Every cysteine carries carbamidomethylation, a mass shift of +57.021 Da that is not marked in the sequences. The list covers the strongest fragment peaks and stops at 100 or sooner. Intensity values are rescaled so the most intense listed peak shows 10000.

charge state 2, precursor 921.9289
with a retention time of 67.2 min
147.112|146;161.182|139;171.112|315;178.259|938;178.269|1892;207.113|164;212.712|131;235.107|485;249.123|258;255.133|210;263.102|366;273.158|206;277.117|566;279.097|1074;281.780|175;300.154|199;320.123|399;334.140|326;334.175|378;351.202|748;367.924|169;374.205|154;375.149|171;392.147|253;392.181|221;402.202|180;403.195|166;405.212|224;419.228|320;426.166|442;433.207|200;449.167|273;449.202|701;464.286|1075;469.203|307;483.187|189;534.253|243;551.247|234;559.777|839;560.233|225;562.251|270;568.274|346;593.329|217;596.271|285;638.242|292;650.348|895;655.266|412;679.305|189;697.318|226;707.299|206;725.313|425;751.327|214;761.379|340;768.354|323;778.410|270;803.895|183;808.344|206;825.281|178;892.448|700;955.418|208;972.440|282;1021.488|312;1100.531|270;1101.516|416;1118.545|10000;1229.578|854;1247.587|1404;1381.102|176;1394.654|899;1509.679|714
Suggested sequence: GLYDFEPENQGELGFK
Assignment confidence: near certain
PTMs: none | Molecular formula: C84H119N19O28 | Theoretical neutral mass: 1841.8472 Da | Precursor mass error: -2.1 ppm | Explained intensity: 74% | Source protein: SH3 domain containing GRB2 like 3, endophilin A3 (SH3GL3, A0A2I3M6Q8) | Location: 299-314 | Residues whose order the peaks leave open: G1-L2, G14-F15
Marked peaks: y1 = 147.112, b2 = 171.112, int(DF-CO) = 235.107, int(FE-CO) = 249.123, int(DF) = 263.102, int(FE) = 277.117, int(YD) = 279.097, int(GEL) = 300.154, b3 = 334.175, y3 = 351.202, int(DFE) = 392.147, int(LYD) = 392.181, int(YDF) = 426.166, b4 = 449.202, y4 = 464.286, int(PENQ) = 469.203, y10^2 = 559.777, a5 = 568.274, y5 = 593.329, b5 = 596.271, y6 = 650.348, int(PENQGE) = 655.266, a6 = 697.318, b6-H2O = 707.299, b6 = 725.313, y7-NH3 = 761.379, y7 = 778.410, y8 = 892.448, y9 = 1021.488, y10-H2O = 1100.531, y10-NH3 = 1101.516, y10 = 1118.545, y11-H2O = 1229.578, y11 = 1247.587, y12 = 1394.654, y13 = 1509.679

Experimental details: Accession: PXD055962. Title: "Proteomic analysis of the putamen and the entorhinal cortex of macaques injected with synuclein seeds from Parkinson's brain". Conditions of this sample: organism: Papio (baboon). Protein digestion was performed with trypsin. Peptides were fragmented with HCD and the spectra were recorded on Orbitrap Fusion Lumos.